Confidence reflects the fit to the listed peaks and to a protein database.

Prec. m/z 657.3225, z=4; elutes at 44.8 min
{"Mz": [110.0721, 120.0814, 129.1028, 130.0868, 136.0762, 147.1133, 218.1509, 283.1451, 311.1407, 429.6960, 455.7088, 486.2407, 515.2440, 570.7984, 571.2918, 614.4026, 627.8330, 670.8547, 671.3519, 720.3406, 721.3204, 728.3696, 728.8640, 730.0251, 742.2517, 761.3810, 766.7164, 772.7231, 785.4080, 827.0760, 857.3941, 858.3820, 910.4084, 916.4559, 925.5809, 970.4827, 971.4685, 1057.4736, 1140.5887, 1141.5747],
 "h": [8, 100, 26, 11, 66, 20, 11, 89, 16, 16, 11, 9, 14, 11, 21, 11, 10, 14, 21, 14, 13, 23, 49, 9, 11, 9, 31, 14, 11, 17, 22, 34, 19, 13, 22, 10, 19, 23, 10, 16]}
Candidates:
* FYQNNKDFIDSLGLLHEQN[Deamidated]MAK [60%]
* FYQNNKDFIDSLGLLHEQ[Deamidated]NMAK [40%]
The fragments leave the site open.
Observed mass: 2625.261 Da
Labelled peaks for the first candidate: y1 147.1133, y2 218.1509, y6 721.3204, y7 858.3820, y7++ 429.6960, y8 971.4685, y8++ 486.2407, y10 1141.5747, y10++ 571.2918, y11++ 627.8330, y12++ 671.3519, y13++ 728.8640, y14++ 785.4080, y16++ 916.4559, y19+++ 730.0251, y20+++ 772.7231, y21+++ 827.0760, b2 311.1407, b7 910.4084, b7++ 455.7088, b8 1057.4736, y1-H2O 129.1028, y1-NH3 130.0868, a2 283.1451, H immonium 110.0721, F immonium 120.0814, Y immonium 136.0762

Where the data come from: This one is from Homo sapiens. The protein sample was treated with trypsin for digestion. Note that fragmentation was by HCD.